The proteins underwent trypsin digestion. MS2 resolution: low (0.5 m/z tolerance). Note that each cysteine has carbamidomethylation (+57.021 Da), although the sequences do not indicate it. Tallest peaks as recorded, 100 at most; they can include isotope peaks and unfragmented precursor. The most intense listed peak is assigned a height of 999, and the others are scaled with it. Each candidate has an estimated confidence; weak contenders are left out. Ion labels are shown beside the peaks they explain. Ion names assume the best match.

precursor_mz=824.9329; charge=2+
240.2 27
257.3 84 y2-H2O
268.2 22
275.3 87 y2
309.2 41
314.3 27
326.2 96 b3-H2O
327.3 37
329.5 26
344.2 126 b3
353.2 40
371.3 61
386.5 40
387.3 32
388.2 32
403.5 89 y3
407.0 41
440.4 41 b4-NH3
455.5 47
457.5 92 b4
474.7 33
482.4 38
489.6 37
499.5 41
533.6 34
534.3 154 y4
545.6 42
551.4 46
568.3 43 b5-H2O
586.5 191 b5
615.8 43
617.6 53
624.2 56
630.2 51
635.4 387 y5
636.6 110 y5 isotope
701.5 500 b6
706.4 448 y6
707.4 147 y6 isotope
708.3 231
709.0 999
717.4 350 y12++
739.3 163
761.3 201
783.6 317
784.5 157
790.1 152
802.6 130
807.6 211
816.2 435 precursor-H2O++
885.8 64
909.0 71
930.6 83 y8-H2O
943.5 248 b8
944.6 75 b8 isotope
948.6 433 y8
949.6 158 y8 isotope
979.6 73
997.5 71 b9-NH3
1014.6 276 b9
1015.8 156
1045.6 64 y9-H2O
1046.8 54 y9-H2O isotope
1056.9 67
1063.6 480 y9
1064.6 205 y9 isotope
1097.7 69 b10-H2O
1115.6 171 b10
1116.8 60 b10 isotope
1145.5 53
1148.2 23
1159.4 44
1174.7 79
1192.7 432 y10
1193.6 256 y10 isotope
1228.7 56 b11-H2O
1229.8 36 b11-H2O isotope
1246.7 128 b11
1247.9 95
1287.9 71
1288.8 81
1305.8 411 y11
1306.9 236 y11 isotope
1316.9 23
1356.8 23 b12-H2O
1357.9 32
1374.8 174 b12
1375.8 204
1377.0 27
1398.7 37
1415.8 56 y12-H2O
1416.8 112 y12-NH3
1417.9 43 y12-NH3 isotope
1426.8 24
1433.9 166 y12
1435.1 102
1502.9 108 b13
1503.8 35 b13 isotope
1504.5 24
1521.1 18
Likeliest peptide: SKQLEDELATMQKK [secure]
Modifications: none; Theoretical neutral mass: 1647.8502 Da; Residues the ladder does not order: S1-K2, E7-L8